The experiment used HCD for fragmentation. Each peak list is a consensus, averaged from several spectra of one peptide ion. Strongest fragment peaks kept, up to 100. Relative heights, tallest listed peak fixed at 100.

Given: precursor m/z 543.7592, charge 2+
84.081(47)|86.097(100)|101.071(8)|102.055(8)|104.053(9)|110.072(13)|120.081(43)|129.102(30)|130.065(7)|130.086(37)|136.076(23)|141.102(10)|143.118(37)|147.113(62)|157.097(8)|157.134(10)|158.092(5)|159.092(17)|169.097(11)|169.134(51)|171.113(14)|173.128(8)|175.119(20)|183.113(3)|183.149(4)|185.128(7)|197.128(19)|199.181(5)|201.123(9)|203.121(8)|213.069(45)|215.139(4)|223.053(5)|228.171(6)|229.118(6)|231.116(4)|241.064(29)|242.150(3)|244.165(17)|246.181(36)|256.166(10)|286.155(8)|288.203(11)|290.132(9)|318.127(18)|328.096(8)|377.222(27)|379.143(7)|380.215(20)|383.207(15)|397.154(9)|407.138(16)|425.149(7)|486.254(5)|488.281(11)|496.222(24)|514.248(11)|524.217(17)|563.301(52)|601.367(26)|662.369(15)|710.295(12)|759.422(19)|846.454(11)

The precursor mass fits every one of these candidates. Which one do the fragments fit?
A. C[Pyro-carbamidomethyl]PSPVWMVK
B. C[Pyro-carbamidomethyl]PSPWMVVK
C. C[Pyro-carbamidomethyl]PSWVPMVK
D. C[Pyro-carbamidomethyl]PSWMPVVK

Candidate A. b and y ions that find a matching peak: 13 for A, 9 for B, 9 for C and 7 for D.

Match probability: 99%
Fragment assignments: y1 at 147.113, y2 at 246.181, y3 at 377.222, y4 at 563.301, y5 at 662.369, y6 at 759.422, y6++ at 380.215, y7 at 846.454, b2 at 241.064, b3 at 328.096, b4 at 425.149, b5 at 524.217, b6 at 710.295, y1-H2O at 129.102, y1-NH3 at 130.086, y2-H2O at 228.171, b2-H2O at 223.053, b4-H2O at 407.138, a2 at 213.069, a4 at 397.154, a5 at 496.222, int. PVW at 383.207, int. PVWM at 514.248, Imm-K-NH3 at 84.081, Imm-M at 104.053, Imm-W at 159.092